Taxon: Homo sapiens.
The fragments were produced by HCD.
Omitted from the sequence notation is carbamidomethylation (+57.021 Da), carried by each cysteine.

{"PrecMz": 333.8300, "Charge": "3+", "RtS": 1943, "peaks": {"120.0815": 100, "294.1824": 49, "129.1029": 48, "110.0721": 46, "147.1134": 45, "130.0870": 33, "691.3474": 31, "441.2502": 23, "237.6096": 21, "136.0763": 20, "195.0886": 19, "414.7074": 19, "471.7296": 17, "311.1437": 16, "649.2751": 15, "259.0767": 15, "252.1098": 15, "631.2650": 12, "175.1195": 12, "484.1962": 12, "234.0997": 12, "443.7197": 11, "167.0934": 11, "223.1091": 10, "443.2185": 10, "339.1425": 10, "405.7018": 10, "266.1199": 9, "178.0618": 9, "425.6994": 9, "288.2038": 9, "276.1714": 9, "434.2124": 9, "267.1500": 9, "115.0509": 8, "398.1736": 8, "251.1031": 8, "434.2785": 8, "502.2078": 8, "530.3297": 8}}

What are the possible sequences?
GGGHSYFFK
Match probability: 99%
Also possible: none

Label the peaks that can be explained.
110.07  imm. H
115.05  b2
120.08  imm. F
129.10  y1-H2O
130.09  y1-NH3
136.08  imm. Y
147.11  y1
167.09  internal-GH-CO
195.09  internal-GH
223.11  internal-SY-CO
251.10  internal-SY
252.11  internal-GGH
276.17  y2-H2O
294.18  y2
339.14  internal-GGHS
398.17  internal-SYF
405.70  y6-H2O++
414.71  y6++
434.21  y7-H2O++
441.25  y3
443.22  y7++
443.72  y7++ 13C
471.73  y8++
691.35  y5

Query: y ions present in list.
y1, y2, y3, y5, y6, y7 and y8.